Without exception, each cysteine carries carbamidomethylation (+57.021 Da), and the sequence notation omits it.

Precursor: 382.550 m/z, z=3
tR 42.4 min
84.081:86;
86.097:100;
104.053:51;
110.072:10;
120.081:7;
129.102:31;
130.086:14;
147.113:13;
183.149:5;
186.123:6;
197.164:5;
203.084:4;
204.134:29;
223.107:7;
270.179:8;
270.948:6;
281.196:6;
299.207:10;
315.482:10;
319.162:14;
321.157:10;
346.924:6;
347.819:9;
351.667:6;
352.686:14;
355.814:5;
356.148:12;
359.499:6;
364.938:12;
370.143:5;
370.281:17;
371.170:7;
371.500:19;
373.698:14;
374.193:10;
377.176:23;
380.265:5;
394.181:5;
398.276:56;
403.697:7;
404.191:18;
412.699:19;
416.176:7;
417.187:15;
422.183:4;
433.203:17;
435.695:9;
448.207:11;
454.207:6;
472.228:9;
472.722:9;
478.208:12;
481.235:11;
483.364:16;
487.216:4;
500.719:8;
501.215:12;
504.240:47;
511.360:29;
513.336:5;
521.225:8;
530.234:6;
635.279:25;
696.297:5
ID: KGLVIMANDGK (99%)
Modifications: none
Molecular formula: C49H88N14O15S
Intensity explained: 61%
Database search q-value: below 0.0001
Organism: Bacillus atrophaeus
Observed mass: 1144.628 Da
Order not fixed by the main ion series: K1-G2
Assignments: y1 +K = 147.11 | y2 +G = 204.13 | y3 +D = 319.16 | y4 +N = 433.20 | y5 +A = 504.24 | y6 +M = 635.28 | b2 +KG = 186.12 | b3 +L = 299.21 | b4 +V = 398.28 | b5 +I = 511.36 | y1-H2O = 129.10 | y1-NH3 = 130.09 | y4-NH3 = 416.18 | y5-NH3 = 487.22 | b3-H2O = 281.20 | b4-H2O = 380.27 | a4 = 370.28 | a5 = 483.36 | internal MA = 203.08 | internal GLV = 270.18 | imm K-NH3 = 84.08 | imm L/I = 86.10 | imm M = 104.05

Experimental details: Sample source (organism): Bacillus atrophaeus ATCC 9372. Proteins were proteolysed with trypsin. Source instrument: Q Exactive HF.